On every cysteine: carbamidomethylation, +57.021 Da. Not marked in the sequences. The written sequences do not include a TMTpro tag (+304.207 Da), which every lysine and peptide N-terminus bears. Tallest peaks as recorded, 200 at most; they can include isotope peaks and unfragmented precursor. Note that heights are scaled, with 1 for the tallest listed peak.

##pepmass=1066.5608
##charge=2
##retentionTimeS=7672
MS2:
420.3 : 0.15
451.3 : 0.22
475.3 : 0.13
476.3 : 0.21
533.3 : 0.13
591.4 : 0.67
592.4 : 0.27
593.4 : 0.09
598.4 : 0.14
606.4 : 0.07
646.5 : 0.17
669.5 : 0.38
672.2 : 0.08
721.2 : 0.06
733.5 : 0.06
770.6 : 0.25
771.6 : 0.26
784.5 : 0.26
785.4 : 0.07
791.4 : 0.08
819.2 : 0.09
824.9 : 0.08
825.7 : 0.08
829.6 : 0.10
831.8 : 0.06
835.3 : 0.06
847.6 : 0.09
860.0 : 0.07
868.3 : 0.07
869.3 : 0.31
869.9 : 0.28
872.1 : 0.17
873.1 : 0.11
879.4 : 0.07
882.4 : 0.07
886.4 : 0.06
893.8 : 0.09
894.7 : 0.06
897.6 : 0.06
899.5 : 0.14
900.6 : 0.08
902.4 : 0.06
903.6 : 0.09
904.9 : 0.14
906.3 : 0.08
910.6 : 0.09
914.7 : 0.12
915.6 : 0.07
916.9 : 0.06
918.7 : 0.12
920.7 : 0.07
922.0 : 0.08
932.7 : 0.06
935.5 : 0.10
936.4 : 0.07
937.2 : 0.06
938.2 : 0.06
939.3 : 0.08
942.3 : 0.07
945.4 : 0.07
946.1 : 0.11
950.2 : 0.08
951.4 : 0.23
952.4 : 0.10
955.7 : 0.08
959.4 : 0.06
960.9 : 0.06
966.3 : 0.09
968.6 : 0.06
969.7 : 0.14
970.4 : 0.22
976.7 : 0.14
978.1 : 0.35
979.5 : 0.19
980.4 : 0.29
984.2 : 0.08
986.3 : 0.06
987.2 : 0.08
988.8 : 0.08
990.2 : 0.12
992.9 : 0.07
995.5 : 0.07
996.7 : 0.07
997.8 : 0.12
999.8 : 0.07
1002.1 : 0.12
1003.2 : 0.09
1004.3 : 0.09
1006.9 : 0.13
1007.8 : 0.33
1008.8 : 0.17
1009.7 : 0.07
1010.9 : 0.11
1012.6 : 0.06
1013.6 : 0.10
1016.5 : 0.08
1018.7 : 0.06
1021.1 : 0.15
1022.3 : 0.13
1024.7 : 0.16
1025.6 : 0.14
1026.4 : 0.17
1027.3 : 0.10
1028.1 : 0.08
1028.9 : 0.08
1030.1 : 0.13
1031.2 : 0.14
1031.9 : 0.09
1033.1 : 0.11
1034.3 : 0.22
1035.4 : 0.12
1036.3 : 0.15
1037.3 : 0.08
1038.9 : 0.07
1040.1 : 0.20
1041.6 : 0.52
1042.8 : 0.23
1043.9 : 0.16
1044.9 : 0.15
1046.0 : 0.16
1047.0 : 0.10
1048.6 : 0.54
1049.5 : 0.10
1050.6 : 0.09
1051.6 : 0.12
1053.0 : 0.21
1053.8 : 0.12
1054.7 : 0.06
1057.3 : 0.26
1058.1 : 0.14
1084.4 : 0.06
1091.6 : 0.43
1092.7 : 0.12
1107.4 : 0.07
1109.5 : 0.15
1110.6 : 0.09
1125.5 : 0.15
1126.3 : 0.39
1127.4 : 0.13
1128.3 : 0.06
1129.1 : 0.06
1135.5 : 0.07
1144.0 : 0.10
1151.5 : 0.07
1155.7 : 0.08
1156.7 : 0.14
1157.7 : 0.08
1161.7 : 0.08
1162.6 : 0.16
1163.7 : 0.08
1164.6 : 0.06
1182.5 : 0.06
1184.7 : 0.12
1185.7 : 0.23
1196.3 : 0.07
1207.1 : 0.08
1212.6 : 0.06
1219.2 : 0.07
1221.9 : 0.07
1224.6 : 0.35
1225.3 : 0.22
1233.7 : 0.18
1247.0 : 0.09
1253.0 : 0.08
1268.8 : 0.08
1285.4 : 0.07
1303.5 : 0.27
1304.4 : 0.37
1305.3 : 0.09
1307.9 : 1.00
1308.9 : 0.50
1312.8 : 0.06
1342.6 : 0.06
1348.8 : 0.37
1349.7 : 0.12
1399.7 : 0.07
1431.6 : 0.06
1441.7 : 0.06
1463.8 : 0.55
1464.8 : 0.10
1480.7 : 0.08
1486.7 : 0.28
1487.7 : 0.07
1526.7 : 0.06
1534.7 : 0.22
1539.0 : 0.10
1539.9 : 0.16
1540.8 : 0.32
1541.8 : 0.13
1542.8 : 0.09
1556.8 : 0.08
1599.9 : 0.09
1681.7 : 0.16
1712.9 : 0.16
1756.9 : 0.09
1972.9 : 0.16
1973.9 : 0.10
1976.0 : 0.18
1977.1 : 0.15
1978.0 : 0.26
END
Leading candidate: DLLSNEDAADDAFK (very high, 99%)
Calculated monoisotopic mass: 2131.0930 Da
Intensity explained: 22%
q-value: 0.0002
Protein: Sodium-dependent neutral amino acid transporter B(0)AT2 (SLC6A15, Q9H2J7)
Location: 22-35
Species: Homo sapiens
Observed mass: 2131.107 Da
Residues whose order the peaks leave open: none
Annotation:
m/z 1463.8: b11
m/z 1041.6: y7
m/z 1091.6: b7
m/z 669.5: y3
m/z 1348.8: b10
m/z 1486.7: y11
m/z 784.5: y4
m/z 1042.8: y7 iso1
m/z 451.3: y1
m/z 1534.7: b12
m/z 970.4: y6
m/z 1233.7: b9
m/z 646.5: b3
m/z 1712.9: y13
m/z 1681.7: b13
m/z 1162.6: b8
m/z 420.3: b1
m/z 1156.7: y8
m/z 598.4: y2
m/z 899.5: y5
m/z 533.3: b2
m/z 1349.7: b10 iso1
m/z 1092.7: b7 iso1
m/z 1464.8: b11 iso1
m/z 847.6: b5
m/z 1599.9: y12
m/z 1163.7: b8 iso1
m/z 1157.7: y8 iso1
m/z 900.6: y5 iso1
m/z 1487.7: y11 iso1
m/z 1399.7: y10
m/z 785.4: y4 iso1
m/z 882.4: y5-NH3
m/z 733.5: b4

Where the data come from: Species: Homo sapiens. Biotin labeling (500 µM, 1 h), streptavidin pulldown, on-bead trypsin digestion, TMT10plex labeling, high-pH reversed-phase fractionation into 8 fractions; nano-LC C18 on Orbitrap Fusion with multinotch SPS-MS3; Proteome Discoverer 2.4. Proteins were cut into peptides with trypsin. MS instrument: Orbitrap Fusion | fragmentation: CID. Fragment masses are of low resolution, good to about 0.5 m/z.